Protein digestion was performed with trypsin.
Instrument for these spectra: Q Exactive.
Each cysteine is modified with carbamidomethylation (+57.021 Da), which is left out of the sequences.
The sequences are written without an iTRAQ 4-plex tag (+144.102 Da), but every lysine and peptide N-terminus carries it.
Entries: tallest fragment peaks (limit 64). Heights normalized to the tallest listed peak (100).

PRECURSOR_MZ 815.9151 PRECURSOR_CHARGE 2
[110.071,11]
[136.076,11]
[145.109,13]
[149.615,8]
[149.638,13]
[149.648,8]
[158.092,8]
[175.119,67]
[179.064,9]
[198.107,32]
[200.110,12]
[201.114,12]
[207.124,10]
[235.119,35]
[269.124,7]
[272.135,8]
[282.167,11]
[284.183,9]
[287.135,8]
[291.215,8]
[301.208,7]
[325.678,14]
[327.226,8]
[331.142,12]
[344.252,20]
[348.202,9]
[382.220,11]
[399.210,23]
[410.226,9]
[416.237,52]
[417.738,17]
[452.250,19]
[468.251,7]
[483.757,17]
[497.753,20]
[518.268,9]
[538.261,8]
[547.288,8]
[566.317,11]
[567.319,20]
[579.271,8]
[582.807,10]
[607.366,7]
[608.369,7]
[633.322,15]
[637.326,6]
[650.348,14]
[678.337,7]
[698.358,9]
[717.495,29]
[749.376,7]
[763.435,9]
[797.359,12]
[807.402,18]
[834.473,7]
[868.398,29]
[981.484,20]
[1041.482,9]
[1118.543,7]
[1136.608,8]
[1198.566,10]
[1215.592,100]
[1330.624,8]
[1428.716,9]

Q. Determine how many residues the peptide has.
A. Number of residues: 12.

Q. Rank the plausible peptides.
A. RDPHLACVAYER
Est. probability: 0.99
Alternative assignments: n/a

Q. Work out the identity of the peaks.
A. 1215.59 is y10 | 175.12 is y1 | 416.24 is b2 | 235.12 is internal PH | 868.40 is y7 | 399.21 is b2-NH3 | 497.75 is b7++ | 981.48 is y8 | 807.40 is precursor-NH3++ | 417.74 is b6++ | 633.32 is b4-NH3 | 650.35 is b4 | 145.11 is intact tag | 331.14 is internal ACV | 797.36 is y6 | 136.08 is imm Y | 110.07 is imm H | 1198.57 is y10-NH3 | 582.81 is b9++ | 207.12 is internal PH-CO | 763.44 is b5 | 348.20 is internal PHL | 547.29 is b8++ | 579.27 is internal PHLAC | 1330.62 is y11 | 538.26 is y4 | 158.09 is y1-NH3 | 287.14 is y2-NH3 | 678.34 is internal PHLACV | 301.21 is b1 | 1118.54 is y9 | 834.47 is b6 | 637.33 is y5

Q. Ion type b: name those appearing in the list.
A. b1, b2, b4, b5, b6, b7, b8 and b9.

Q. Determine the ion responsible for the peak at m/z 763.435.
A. m/z 763.435 is due to b5, that is, the first 5 residues (RDPHL), charge 1+.